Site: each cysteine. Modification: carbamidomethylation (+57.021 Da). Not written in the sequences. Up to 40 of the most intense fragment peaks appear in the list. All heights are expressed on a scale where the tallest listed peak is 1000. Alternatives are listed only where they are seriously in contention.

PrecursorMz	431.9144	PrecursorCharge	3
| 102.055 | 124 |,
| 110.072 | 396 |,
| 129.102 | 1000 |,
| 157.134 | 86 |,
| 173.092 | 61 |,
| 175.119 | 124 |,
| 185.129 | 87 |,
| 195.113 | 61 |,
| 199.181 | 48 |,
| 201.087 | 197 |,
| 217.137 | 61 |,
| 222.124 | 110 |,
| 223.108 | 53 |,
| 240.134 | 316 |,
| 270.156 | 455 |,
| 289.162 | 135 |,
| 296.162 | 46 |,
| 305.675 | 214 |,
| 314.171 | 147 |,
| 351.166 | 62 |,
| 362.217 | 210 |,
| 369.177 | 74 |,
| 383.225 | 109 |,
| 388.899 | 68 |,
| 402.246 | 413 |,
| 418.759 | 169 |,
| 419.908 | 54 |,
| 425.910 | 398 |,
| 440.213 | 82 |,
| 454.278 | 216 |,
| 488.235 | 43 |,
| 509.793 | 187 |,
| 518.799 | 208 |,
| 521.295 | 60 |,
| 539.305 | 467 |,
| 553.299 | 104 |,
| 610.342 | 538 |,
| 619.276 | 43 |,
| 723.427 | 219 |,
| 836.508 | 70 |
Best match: EKEALLAHLNR
Estimated probability: 99%
Alternatives: none in contention
Mods: none
Chemical formula: C56H96N18O17
Monoisotopic mass: 1292.7201 Da
Protein match: Translation initiation factor IF-2 (infB, Q7MYY7)
Protein positions: 41-51
Organism: Photorhabdus laumondii
Observed mass: 1292.721 Da
Stretches of unproven order: none
What each peak is: a1 (102.055); Imm-H (110.072); AL-CO internal (157.134); EA-CO internal (173.092); y1 (175.119); AL internal (185.129); EA internal (201.087); b2-H2O (240.134); y4 2+ (270.156); y2 (289.162); EAL-H2O internal (296.162); y5 2+ (305.675); EAL internal (314.171); y6 2+ (362.217); b3-H2O (369.177); y10 3+ (388.899); y3 (402.246); y7 2+ (418.759); precursor-H2O 3+ (425.910); b4-H2O (440.213); y8 2+ (454.278); y9-H2O 2+ (509.793); y9 2+ (518.799); y4-H2O (521.295); y4 (539.305); b5-H2O (553.299); y5 (610.342); y6 (723.427); y7 (836.508)

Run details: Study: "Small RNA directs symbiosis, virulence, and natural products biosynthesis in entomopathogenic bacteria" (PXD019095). Sample: Photorhabdus laumondii. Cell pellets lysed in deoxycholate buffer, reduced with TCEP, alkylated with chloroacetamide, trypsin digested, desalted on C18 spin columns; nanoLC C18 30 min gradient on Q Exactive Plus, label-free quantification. Protease used: trypsin.